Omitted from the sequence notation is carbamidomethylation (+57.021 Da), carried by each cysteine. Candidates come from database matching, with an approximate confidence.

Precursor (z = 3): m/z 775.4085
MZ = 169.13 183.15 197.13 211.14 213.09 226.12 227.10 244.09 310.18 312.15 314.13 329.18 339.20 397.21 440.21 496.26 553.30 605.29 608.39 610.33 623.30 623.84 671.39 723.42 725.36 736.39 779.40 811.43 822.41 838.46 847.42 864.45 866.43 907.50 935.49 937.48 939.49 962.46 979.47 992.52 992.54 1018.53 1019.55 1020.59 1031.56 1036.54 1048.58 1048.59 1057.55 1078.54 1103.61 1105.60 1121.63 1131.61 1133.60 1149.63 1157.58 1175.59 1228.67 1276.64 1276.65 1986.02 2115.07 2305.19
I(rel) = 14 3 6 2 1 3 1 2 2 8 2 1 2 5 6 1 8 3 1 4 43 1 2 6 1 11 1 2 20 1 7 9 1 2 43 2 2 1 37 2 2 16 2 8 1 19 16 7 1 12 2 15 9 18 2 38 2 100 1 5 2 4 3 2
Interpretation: LPQIRDPDLTPVDQLPESYK
Match confidence: very strong
Modifications: none
Chemical formula: C104H166N26O34
Calculated mass: 2323.2060 Da
Matched intensity: 80%
Protein: Dihydropyrimidine dehydrogenase [NADP(+)] (NEMVEDRAFT_v1g190441, A7SJG5)
Protein positions: 167-186
Observed mass: 2323.204 Da
Order taken from the database: L1-P2, I4-R5, P7-D8, P16-E17, Y19-K20
Peak assignments: {"169.13": "internal PV-CO", "183.15": "a2", "197.13": "internal PV", "211.14": "b2", "213.09": "internal DP", "226.12": "internal PQ", "227.10": "internal PE", "244.09": "internal DQ", "310.18": "y2", "312.15": "y5++", "314.13": "internal PES", "339.20": "b3", "397.21": "y3", "440.21": "internal PVDQ", "553.30": "internal PVDQL", "605.29": "y5-H2O", "608.39": "b5", "610.33": "internal PQIRD", "623.30": "y5", "623.84": "b11++", "723.42": "b6", "736.39": "y6", "847.42": "y7-NH3", "864.45": "y7", "907.50": "a8", "935.49": "b8", "979.47": "y8", "1020.59": "a9", "1048.58": "b9", "1057.55": "y18++", "1078.54": "y9", "1121.63": "a10", "1131.61": "b10-H2O", "1149.63": "b10", "1157.58": "y10-H2O", "1175.59": "y10", "1228.67": "b11-H2O", "1276.64": "y11", "1986.02": "y17"}

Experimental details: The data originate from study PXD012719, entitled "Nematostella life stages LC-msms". organism=Nematostella vectensis. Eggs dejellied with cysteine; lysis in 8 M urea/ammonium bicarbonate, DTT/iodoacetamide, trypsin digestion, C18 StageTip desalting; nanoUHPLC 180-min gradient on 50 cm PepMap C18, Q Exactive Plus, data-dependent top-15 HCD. The sample was digested using trypsin. Multiply charged fragments may be listed at their singly charged m/z, since the data were charge-deconvoluted.